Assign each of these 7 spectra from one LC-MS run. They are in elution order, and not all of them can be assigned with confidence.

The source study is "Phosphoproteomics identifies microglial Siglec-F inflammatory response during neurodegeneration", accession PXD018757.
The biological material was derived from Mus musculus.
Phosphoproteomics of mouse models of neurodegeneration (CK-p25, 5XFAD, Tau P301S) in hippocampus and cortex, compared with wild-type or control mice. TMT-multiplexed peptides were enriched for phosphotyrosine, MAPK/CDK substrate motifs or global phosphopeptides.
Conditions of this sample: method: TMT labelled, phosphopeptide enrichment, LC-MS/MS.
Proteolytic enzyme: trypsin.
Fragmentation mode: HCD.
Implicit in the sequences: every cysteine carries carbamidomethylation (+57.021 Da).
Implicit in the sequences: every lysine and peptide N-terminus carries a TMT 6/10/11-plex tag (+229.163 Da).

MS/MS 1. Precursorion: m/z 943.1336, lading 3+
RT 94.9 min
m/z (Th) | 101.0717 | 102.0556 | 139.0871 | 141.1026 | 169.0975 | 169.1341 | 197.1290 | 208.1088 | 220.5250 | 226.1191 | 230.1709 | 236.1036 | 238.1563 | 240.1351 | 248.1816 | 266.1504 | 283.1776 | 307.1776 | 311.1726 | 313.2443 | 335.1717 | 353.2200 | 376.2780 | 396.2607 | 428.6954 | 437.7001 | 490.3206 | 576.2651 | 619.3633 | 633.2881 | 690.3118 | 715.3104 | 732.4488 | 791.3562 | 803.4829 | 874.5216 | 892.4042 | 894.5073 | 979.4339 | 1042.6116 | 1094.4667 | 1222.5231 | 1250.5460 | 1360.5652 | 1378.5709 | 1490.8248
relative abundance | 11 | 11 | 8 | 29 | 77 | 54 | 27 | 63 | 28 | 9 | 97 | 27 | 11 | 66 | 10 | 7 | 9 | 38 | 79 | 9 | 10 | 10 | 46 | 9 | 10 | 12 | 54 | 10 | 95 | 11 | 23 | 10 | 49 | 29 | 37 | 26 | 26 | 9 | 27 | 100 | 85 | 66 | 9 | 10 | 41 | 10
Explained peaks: y1 at 376.2780; y2 at 490.3206; y3 at 619.3633; y4 at 732.4488; y5 at 803.4829; y6 at 874.5216; y8 at 1042.6116; b3 at 576.2651; b4 at 633.2881; b5 at 690.3118; b6 at 791.3562; b7 at 892.4042; b8 at 979.4339; b9 at 1094.4667; b10 at 1222.5231; b12-H3PO4 at 1378.5709; internal-PA-CO at 141.1026; internal-PA at 169.0975; internal-PV-CO at 169.1341; internal-PV at 197.1290; internal-PAA at 240.1351; internal-PAAA at 311.1726; internal-LPAA at 353.2200; immonium Q at 101.0717; immonium E at 102.0556; cleaved tag at 230.1709
ID: GCEGGTTSDQSS(ph)PVLPAAAIENK 0.90; alternatively GCEGGTTSDQS(ph)SPVLPAAAIENK 0.10
Too few site-determining ions to place the modification firmly.

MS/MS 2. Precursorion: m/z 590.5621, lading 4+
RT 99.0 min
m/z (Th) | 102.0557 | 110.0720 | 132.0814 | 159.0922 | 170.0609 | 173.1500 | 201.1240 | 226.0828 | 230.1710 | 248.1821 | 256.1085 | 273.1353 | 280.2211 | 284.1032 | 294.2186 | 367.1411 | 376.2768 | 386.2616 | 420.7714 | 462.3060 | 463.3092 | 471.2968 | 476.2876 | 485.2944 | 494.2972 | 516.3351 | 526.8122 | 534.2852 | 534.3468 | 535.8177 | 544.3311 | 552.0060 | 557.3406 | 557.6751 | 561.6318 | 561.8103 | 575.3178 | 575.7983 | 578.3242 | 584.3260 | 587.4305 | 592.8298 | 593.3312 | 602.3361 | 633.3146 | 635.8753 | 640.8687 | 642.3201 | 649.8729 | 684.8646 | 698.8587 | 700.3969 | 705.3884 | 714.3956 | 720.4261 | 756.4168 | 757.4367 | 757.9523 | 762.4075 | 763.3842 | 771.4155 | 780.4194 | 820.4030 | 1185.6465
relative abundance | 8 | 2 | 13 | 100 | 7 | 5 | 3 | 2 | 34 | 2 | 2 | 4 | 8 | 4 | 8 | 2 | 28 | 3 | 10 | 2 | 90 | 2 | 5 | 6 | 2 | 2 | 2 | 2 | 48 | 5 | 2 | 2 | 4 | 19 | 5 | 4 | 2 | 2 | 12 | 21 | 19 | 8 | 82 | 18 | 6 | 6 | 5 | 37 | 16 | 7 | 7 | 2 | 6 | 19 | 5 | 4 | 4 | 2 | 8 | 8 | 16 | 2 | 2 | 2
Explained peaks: y1 at 376.2768; y2 at 463.3092; y3 at 534.3468; y4 at 720.4261; b1 at 587.4305; b1^2+ at 294.2186; b3^2+ at 386.2616; b5^2+ at 534.2852; b7^2+ at 642.3201; b8^2+ at 698.8587; b9^2+ at 763.3842; b10^2+ at 820.4030; y3-H2O at 516.3351; b4-H3PO4^2+ at 420.7714; b5-H3PO4^2+ at 485.2944; b6-H3PO4^2+ at 535.8177; b6-H2O^2+ at 575.7983; b7-H3PO4 at 1185.6465; b7-H3PO4^2+ at 593.3312; b7-H2O^2+ at 633.3146; b8-H3PO4^2+ at 649.8729; b9-H3PO4^2+ at 714.3956; b10-H3PO4^2+ at 771.4155; immonium E at 102.0557; immonium W at 159.0922; cleaved tag at 230.1710
ID: KPSS(ph)ETDIENWASK 0.80; alternatively KPS(ph)SETDIENWASK 0.15
Too few site-determining ions to place the modification firmly.

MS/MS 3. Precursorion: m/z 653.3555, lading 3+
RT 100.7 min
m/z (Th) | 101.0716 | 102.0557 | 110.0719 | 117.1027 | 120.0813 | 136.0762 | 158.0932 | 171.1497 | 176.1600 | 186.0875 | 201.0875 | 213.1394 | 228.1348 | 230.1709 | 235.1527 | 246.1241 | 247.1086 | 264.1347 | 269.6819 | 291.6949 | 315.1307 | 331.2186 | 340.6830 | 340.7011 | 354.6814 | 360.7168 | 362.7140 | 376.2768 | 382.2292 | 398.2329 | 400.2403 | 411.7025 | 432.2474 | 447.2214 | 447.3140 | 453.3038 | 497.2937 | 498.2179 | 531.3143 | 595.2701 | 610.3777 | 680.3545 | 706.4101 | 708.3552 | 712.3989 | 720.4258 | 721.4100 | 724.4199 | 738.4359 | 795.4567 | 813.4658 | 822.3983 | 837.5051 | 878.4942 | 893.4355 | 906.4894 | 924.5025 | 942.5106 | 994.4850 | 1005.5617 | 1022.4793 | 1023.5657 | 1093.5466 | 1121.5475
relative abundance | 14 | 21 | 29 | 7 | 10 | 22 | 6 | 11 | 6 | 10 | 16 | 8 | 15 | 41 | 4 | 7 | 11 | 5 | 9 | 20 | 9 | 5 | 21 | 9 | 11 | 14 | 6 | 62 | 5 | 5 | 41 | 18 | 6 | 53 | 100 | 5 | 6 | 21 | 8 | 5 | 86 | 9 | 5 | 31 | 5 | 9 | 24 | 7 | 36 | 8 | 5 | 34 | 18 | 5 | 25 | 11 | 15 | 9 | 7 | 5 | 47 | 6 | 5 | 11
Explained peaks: y1 at 376.2768; y2 at 447.3140; y3 at 610.3777; y4 at 738.4359; y5 at 837.5051; b1 at 331.2186; b2 at 498.2179; b3 at 595.2701; b4 at 708.3552; b5 at 822.3983; b6 at 893.4355; b7 at 1022.4793; b8 at 1121.5475; y4-H2O at 720.4258; y4-NH3 at 721.4100; b2-H3PO4 at 400.2403; b3-H3PO4 at 497.2937; b5-H3PO4 at 724.4199; b6-H3PO4 at 795.4567; b7-H3PO4 at 924.5025; b8-H3PO4 at 1023.5657; a7 at 994.4850; a8 at 1093.5466; internal-NA-CO at 158.0932; internal-NA at 186.0875; internal-AE at 201.0875; internal-LN at 228.1348; internal-NAE at 315.1307; immonium Q at 101.0716; immonium E at 102.0557; immonium Y at 136.0762; cleaved tag at 230.1709
ID: TS(ph)PLNAEVVQYAK 0.98

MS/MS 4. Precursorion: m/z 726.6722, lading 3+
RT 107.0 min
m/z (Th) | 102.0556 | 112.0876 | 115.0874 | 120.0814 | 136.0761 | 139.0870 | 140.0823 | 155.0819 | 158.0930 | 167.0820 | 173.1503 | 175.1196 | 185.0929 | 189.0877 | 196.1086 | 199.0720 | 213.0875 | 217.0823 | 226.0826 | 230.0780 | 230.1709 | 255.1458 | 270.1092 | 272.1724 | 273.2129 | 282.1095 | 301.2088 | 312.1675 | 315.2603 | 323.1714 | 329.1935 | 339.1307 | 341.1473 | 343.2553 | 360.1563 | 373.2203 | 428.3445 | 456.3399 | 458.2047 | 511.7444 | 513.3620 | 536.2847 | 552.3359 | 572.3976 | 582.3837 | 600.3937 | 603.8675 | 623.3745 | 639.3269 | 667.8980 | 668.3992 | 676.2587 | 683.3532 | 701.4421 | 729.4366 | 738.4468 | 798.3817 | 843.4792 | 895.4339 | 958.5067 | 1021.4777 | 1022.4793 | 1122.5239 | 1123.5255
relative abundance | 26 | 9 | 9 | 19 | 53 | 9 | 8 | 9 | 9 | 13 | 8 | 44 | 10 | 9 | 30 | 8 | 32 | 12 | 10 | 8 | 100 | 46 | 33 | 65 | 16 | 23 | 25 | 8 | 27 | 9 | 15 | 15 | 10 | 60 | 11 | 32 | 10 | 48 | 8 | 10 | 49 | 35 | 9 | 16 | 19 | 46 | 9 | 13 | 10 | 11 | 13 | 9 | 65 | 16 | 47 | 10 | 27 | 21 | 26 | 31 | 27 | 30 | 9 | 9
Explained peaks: y1 at 175.1196; y2 at 272.1724; y3 at 373.2203; y4 at 536.2847; y5 at 683.3532; y6 at 798.3817; y7 at 895.4339; b1 at 343.2553; b2 at 456.3399; b3 at 513.3620; b4 at 600.3937; b5 at 729.4366; b6 at 843.4792; b7 at 958.5067; y1-NH3 at 158.0930; y2-NH3 at 255.1458; y9-H3PO4 at 1021.4777; y10-H3PO4 at 1122.5239; b4-H2O at 582.3837; a1 at 315.2603; a2 at 428.3445; a4 at 572.3976; a5 at 701.4421; internal-PD-CO at 185.0929; internal-SE-CO at 189.0877; internal-SE-H2O at 199.0720; internal-PD at 213.0875; internal-SE at 217.0823; internal-ND at 230.0780; internal-PDF at 360.1563; immonium E at 102.0556; immonium R-NH3 at 112.0876; immonium F at 120.0814; immonium Y at 136.0761; cleaved tag at 230.1709; y9-H3PO4 M+1 at 1022.4793; y10-H3PO4 M+1 at 1123.5255
ID: LLGSENDTGS(ph)PDFYTPR 0.95

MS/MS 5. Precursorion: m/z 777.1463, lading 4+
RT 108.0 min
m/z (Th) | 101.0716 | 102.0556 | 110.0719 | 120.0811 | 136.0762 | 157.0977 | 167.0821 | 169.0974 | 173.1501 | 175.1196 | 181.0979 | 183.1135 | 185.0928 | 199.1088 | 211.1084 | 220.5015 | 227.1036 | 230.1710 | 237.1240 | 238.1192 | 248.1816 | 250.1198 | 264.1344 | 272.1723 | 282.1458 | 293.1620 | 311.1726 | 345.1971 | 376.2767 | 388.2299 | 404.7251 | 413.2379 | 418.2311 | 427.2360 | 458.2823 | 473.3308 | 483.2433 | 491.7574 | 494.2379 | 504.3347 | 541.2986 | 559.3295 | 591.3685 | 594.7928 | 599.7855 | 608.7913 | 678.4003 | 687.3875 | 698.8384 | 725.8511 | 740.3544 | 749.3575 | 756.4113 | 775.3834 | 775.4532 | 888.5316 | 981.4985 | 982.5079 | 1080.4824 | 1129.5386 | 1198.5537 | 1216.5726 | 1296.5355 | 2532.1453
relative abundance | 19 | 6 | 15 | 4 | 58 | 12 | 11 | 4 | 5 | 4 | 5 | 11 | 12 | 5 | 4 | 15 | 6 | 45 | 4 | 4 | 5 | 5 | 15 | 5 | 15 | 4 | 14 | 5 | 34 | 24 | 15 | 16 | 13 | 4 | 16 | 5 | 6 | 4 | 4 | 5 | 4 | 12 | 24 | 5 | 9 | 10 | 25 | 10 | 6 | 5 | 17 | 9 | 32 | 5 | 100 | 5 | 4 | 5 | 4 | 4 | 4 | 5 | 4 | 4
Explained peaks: y1 at 376.2767; y2 at 504.3347; y3 at 591.3685; y4 at 678.4003; y5 at 775.4532; y5^2+ at 388.2299; y6 at 888.5316; b1 at 345.1971; b2 at 458.2823; b3 at 559.3295; b4 at 687.3875; b7 at 1080.4824; b5-H3PO4 at 756.4113; b7-H3PO4 at 982.5079; b8-H3PO4 at 1129.5386; b9-H3PO4 at 1216.5726; b9-H2O at 1296.5355; internal-SP-CO at 157.0977; internal-SP-H2O at 167.0821; internal-PT-H2O at 181.0979; internal-SP at 185.0928; internal-PT at 199.1088; internal-PE at 227.1036; internal-PTTI at 413.2379; internal-PTTIQ at 541.2986; immonium Q at 101.0716; immonium E at 102.0556; immonium Y at 136.0762; cleaved tag at 230.1710
ID: DLTQS(ph)PEM(ox)SPTTIQVTYLPSSQK 0.99

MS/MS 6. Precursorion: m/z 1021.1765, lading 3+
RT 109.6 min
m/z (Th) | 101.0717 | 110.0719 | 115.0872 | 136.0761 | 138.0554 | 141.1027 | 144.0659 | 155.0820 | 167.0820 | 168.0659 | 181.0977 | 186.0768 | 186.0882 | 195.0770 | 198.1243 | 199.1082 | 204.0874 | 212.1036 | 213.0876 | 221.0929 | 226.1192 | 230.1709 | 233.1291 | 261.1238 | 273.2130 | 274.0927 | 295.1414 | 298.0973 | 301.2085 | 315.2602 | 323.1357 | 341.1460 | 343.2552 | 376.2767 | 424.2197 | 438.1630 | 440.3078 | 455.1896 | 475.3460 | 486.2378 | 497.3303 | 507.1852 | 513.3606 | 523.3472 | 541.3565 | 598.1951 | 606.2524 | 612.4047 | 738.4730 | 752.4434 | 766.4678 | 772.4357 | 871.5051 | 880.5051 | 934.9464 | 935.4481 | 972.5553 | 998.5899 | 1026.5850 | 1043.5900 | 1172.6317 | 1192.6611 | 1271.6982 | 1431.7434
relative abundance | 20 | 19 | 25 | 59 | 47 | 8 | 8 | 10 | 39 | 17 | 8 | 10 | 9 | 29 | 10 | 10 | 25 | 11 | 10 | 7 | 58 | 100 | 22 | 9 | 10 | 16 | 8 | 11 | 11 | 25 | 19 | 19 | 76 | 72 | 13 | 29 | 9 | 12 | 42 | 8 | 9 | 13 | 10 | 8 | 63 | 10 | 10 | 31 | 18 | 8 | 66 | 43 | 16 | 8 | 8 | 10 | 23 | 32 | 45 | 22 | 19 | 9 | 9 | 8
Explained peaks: y1 at 376.2767; y2 at 475.3460; y3 at 612.4047; y4 at 772.4357; y5 at 871.5051; y6 at 972.5553; y7 at 1043.5900; y8 at 1172.6317; y9 at 1271.6982; y10 at 1431.7434; b1 at 343.2552; b2 at 440.3078; b3 at 541.3565; b5 at 766.4678; b7 at 1026.5850; b3-H2O at 523.3472; b9-H3PO4 at 1192.6611; a1 at 315.2602; a3 at 513.3606; a5 at 738.4730; a7 at 998.5899; internal-PT-H2O at 181.0977; internal-PQ-CO at 198.1243; internal-PT at 199.1082; internal-PQ at 226.1192; internal-PY-CO at 233.1291; internal-PY at 261.1238; internal-CH at 298.0973; internal-PQD at 341.1460; internal-PTPQ at 424.2197; internal-PQPY at 486.2378; immonium Q at 101.0717; immonium H at 110.0719; immonium Y at 136.0761; cleaved tag at 230.1709
ID: LPTPQPYPS(ph)PQDCVEATVCHVK 0.99

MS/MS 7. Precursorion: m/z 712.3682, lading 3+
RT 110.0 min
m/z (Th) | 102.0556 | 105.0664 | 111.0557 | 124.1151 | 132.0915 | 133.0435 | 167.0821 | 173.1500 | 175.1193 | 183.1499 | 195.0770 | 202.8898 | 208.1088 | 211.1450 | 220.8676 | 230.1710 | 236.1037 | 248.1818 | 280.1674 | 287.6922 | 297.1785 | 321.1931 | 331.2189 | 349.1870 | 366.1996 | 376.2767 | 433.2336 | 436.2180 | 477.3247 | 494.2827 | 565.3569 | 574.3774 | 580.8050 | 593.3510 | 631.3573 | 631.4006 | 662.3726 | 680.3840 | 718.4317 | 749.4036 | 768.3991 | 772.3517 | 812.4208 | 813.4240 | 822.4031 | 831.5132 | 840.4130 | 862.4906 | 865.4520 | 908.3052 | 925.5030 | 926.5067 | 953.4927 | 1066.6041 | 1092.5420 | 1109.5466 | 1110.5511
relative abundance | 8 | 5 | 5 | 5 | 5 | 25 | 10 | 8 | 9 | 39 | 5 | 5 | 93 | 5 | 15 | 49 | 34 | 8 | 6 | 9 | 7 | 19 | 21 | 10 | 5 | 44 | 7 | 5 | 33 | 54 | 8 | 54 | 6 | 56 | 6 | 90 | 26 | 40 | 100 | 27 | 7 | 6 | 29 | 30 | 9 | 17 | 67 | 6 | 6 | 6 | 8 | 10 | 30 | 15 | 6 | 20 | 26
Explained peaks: y1 at 376.2767; y2 at 477.3247; y3 at 574.3774; y3^2+ at 287.6922; y4 at 631.4006; y5 at 718.4317; y6 at 831.5132; b1 at 331.2189; b2 at 494.2827; b3 at 593.3510; b4 at 680.3840; b5 at 840.4130; b6 at 953.4927; b4-H2O at 662.3726; b5-H2O at 822.4031; b8-H3PO4 at 1109.5466; a3 at 565.3569; a5 at 812.4208; a6 at 925.5030; internal-PL-CO at 183.1499; internal-PL at 211.1450; immonium C(cam) at 133.0435; cleaved tag at 230.1710; a5 M+1 at 813.4240; a6 M+1 at 926.5067; b8-H3PO4 M+1 at 1110.5511
ID: TYVSCLSS(ph)PLSGPTK 0.65; alternatively TYVSCLS(ph)SPLSGPTK 0.35
Too few site-determining ions to place the modification firmly.